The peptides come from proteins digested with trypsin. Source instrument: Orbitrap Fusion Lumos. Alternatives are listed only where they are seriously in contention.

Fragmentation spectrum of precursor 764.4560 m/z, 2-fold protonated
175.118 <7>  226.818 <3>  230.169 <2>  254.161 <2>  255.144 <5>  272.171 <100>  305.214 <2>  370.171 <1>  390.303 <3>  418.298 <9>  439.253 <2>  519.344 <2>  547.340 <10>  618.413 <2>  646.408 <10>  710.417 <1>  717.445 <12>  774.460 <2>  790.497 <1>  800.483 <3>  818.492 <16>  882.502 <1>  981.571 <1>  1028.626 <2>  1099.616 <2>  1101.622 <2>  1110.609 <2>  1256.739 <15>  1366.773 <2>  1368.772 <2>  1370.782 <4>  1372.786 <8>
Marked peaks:
- 175.118: y1
- 272.171: y2
- 710.417: y6
- 882.502: y8
- 981.571: y9
- 1110.609: y10
- 418.298: b1
- 547.340: b2
- 646.408: b3
- 717.445: b4
- 818.492: b5
- 1028.626: b7
- 1256.739: b9
- 254.161: y2-18
- 255.144: y2-17
- 370.171: y3-17
- 800.483: b5-18
- 390.303: a1
- 519.344: a2
- 618.413: a3
- 790.497: a5
- 439.253: internal PLLD
- 305.214: cleaved tag
Candidate: [TMTpro]-IEVATPLLDPR, high, 99%
Theoretical neutral mass: 1526.8993 Da | Explained intensity: 89% | Cleavages seen: 8 of 10 | Order taken from the database: P6-L7, L8-D9